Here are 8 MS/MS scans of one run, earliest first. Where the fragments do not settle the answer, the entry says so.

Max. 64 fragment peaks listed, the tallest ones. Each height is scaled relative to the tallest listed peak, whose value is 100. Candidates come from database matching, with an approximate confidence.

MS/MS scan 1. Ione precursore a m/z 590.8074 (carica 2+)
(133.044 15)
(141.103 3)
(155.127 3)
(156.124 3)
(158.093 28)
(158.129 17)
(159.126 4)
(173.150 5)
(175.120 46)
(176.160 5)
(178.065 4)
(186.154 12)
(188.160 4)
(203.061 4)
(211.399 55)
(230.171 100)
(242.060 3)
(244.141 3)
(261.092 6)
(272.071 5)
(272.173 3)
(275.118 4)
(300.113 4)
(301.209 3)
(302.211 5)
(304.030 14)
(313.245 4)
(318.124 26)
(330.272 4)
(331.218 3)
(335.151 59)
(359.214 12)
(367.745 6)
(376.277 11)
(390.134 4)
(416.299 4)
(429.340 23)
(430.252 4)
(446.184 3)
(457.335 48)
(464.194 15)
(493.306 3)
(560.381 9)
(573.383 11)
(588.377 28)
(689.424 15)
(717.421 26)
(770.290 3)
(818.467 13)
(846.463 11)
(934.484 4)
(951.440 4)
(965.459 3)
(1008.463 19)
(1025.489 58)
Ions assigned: 175.120 y1, 335.151 y2, 464.194 y3, 457.335 b2, 588.377 b3, 717.421 b4, 359.214 b4++, 846.463 b5, 158.093 y1-NH3, 318.124 y2-NH3, 446.184 y3-H2O, 330.272 a1, 429.340 a2, 560.381 a3, 689.424 a4, 818.467 a5, 261.092 ME internal, 390.134 MEE internal, 133.044 imm. C(cam), 230.171 cleaved tag
Peptide call: K[TMT6plex]VMEEC[Carbamidomethyl]R (prob. 0.35) or [TMT6plex]-KVMEEC[Carbamidomethyl]R (prob. 0.25)
Measured neutral mass: 1179.600 Da

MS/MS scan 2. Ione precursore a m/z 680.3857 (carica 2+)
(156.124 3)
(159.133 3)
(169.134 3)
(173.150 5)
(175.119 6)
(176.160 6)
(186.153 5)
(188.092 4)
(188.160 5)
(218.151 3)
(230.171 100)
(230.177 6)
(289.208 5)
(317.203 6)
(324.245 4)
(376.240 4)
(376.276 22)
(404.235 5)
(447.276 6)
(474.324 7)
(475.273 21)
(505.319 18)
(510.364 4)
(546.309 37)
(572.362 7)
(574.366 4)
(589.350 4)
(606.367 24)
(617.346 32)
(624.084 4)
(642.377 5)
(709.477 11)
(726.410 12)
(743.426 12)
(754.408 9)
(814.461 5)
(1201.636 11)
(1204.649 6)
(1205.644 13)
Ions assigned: 376.276 y1, 505.319 y2, 606.367 y3, 743.426 y4, 814.461 y5, 317.203 b1, 404.235 b2, 475.273 b3, 546.309 b4, 617.346 b5, 754.408 b6, 289.208 a1, 376.240 a2, 447.276 a3, 589.350 a5, 726.410 a6, 230.171 cleaved tag
Peptide call: [TMT6plex]-SSAAAHTEK[TMT6plex] (prob. 0.99)
Chemical formula: C52[13C]8H100N14[15N]2O19
Measured neutral mass: 1358.757 Da
Specificity: one end was not made by the enzyme
Residues whose order the peaks leave open: none

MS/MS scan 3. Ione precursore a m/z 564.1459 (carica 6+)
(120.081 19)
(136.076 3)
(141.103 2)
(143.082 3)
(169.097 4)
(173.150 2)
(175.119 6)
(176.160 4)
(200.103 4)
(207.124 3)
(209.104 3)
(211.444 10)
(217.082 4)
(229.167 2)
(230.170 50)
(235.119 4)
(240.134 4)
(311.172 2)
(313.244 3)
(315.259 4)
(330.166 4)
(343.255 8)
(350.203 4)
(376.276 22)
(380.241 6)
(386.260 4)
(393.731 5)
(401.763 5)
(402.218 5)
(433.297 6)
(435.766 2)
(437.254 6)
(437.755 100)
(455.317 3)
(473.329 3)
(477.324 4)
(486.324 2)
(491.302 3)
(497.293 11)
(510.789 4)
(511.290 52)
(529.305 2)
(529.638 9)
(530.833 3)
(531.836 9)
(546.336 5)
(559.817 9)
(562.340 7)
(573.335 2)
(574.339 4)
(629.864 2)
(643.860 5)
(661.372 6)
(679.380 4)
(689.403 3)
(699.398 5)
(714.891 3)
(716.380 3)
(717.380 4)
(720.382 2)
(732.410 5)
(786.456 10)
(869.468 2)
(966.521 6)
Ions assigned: 376.276 y1, 491.302 y2, 402.218 b2, 380.241 b3++, 437.755 b4++, 511.290 b5++, 559.817 b6++, 643.860 b8++, 679.380 b9++, 714.891 b10++, 574.339 y3-CH4SO, 661.372 y4-CH4SO, 732.410 y5-CH4SO, 869.468 y6-CH4SO, 966.521 y7-CH4SO, 141.103 PA-CO internal, 143.082 AA internal, 169.097 PA internal, 200.103 AQ internal, 207.124 PH-CO internal, 209.104 AH internal, 235.119 PH internal, 240.134 PAA internal, 311.172 PAAA internal, 455.317 K[TMT6plex]P internal, 486.324 QK[TMT6plex] internal, 120.081 imm. F, 230.170 cleaved tag
Peptide call: [TMT6plex]-GDK[TMT6plex]DFPPAAAQVAHQK[TMT6plex]PHASM[Oxidation]DK[TMT6plex] isolated at M+1 (prob. 0.80) or [TMT6plex]-GDK[TMT6plex]DFPPAAAQVAHQK[TMT6plex]P[Oxidation]HASMDK[TMT6plex] isolated at M+1 (prob. 0.05)
Measured neutral mass: 3378.832 Da (M+1 peak)

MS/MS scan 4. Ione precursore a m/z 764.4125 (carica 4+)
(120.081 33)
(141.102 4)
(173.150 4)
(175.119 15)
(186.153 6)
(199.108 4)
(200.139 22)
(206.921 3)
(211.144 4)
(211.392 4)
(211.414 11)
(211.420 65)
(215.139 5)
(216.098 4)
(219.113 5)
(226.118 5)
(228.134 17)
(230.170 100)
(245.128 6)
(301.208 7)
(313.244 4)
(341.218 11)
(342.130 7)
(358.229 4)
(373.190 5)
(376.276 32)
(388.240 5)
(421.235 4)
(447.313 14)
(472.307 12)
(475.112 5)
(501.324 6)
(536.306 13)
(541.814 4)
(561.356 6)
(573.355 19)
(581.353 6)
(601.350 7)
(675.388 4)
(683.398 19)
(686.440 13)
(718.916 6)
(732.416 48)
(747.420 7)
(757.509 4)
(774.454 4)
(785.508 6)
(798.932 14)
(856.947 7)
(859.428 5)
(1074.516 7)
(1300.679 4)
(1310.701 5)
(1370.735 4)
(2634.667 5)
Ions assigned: 376.276 y1, 447.313 y2, 561.356 y3, 747.420 y5, 581.353 y7++, 683.398 y9++, 718.916 y10++, 798.932 y11++, 215.139 b2, 686.440 b4, 785.508 b5, 757.509 a5, 342.130 PED internal, 472.307 GK[TMT6plex]G internal, 573.355 TNK[TMT6plex] internal, 601.350 GK[TMT6plex]GE internal, 120.081 imm. F, 230.170 cleaved tag
Peptide call: ITNK[TMT6plex]VFANPEDC[Carbamidomethyl]AGFGK[TMT6plex]GENAK[TMT6plex] (prob. 0.99)
Chemical formula: C126[13C]12H219N32[15N]3O40S
Measured neutral mass: 3053.621 Da
Residues whose order the peaks leave open: I1-T2, N3-K4, F6-D11, G14-F15, G16-K17, G18-E19

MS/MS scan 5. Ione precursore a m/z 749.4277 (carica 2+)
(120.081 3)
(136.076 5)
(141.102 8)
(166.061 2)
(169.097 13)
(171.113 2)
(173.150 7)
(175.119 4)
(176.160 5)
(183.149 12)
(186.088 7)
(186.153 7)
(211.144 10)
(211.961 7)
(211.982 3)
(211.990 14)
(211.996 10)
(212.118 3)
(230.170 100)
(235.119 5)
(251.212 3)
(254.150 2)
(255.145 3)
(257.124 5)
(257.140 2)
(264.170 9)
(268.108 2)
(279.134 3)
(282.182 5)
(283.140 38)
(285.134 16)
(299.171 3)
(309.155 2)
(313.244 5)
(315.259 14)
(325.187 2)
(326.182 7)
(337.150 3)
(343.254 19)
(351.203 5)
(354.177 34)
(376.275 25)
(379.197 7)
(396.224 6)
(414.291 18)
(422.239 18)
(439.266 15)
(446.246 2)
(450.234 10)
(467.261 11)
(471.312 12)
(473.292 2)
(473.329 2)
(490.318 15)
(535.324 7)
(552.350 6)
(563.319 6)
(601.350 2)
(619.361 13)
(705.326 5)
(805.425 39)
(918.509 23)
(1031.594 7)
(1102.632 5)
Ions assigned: 376.275 y1, 490.318 y2, 619.361 y3, 805.425 y5, 918.509 y6, 1031.594 y7, 1102.632 y8, 211.144 b2, 282.182 b3, 396.224 b4, 467.261 b5, 473.292 y2-NH3, 601.350 y3-H2O, 264.170 b3-H2O, 379.197 b4-NH3, 450.234 b5-NH3, 563.319 b6-NH3, 183.149 a2, 439.266 a5, 257.124 ANA internal, 283.140 PAN internal, 299.171 NAL internal, 354.177 PANA internal, 230.170 cleaved tag
Peptide call: LPANALLGEENK[TMT6plex] (prob. 0.99)
Chemical formula: C63[13C]4H113N16[15N]O21
Measured neutral mass: 1496.841 Da
Residues whose order the peaks leave open: L1-P2, G8-E9

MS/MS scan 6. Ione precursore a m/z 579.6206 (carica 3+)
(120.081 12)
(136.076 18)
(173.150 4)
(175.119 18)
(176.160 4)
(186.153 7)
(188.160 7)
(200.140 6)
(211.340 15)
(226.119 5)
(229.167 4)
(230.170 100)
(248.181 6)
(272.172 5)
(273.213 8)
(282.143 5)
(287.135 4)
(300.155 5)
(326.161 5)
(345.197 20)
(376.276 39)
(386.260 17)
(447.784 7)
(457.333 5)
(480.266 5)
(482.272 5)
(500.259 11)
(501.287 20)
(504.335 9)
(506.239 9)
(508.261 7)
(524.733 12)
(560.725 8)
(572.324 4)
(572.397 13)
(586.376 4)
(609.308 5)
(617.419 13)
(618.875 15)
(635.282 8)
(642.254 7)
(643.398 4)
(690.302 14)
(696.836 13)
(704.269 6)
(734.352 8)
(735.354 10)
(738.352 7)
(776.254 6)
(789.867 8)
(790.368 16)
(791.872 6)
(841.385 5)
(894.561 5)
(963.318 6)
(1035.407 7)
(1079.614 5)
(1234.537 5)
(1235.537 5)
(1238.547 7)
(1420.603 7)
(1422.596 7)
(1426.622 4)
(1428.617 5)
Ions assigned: 376.276 y1, 504.335 y2, 617.419 y3, 500.259 y6++, 696.836 y9++, 345.197 b1, 508.261 b2, 609.308 b3, 738.352 b4, 480.266 a2, 136.076 imm. Y, 230.170 cleaved tag
Peptide call: [TMT6plex]-DYTEMNDLQK[TMT6plex] with a sodium ion in place of a proton (+21.982 Da); the site is not settled (prob. 0.90)
Measured neutral mass: 1735.840 Da

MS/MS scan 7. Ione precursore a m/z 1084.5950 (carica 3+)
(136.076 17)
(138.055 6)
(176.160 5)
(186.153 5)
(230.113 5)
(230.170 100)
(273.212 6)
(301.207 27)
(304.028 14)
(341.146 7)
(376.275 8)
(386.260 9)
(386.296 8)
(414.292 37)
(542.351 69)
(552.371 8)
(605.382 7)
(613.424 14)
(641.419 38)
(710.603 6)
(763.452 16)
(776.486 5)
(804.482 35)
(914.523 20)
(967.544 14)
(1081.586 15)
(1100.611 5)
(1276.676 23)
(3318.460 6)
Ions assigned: 376.275 y1, 605.382 y3, 763.452 y5, 1276.676 y10, 914.523 y13++, 301.207 b1, 414.292 b2, 542.351 b3, 641.419 b4, 804.482 b5, 967.544 b6, 1081.586 b7, 273.212 a1, 386.296 a2, 613.424 a4, 776.486 a5, 230.113 TQ internal, 341.146 PDQ internal, 552.371 PPK[TMT6plex] internal, 136.076 imm. Y, 230.170 cleaved tag
Peptide call: [TMT6plex]-AIQVYYNPDQPPK[TMT6plex]PGMIDSATQK[TMT6plex] isolated at M+3 (prob. 0.98)
Chemical formula: C138[13C]12H237N32[15N]3O42S
Measured neutral mass: 3250.763 Da (M+3 peak)
Residues whose order the peaks leave open: P8-Q10, P11-K13, P14-D18, S19-A20, T21-Q22

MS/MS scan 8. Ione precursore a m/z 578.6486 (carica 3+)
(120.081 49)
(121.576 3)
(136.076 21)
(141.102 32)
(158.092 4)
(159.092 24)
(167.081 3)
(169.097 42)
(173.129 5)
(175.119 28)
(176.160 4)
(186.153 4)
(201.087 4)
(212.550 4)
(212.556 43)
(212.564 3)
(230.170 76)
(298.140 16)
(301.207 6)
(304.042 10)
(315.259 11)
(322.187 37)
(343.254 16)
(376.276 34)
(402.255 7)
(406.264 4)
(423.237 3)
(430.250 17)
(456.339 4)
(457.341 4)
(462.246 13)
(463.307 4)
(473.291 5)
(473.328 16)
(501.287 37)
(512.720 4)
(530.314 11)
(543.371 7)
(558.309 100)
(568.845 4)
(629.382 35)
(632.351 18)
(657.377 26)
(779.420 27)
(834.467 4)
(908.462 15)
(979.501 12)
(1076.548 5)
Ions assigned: 175.119 y1, 462.246 y3, 632.351 y5, 779.420 y6, 908.462 y7, 979.501 y8, 1076.548 y9, 301.207 b1, 430.250 b2, 501.287 b3, 558.309 b4, 657.377 b5, 158.092 y1-NH3, 402.255 a2, 473.291 a3, 530.314 a4, 629.382 a5, 141.102 PA-CO internal, 169.097 PA internal, 201.087 EA internal, 298.140 PAE internal, 120.081 imm. F, 159.092 imm. W, 230.170 cleaved tag
Peptide call: [TMT6plex]-AEAGVPAEFGIWTR isolated at M+1 (prob. 0.99)
Chemical formula: C77[13C]4H122N19[15N]O22
Measured neutral mass: 1732.924 Da (M+1 peak)
Residues whose order the peaks leave open: G10-I11, W12-T13

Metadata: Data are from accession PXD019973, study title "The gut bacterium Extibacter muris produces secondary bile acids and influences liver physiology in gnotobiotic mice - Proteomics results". Organism: Mus musculus. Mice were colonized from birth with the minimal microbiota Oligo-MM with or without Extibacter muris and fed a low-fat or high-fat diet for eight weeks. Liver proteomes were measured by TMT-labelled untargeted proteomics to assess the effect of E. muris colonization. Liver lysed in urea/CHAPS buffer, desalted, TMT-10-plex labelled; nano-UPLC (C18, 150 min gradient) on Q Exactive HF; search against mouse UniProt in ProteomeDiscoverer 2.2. Digestion: trypsin. Spectra were acquired on Q Exactive HF.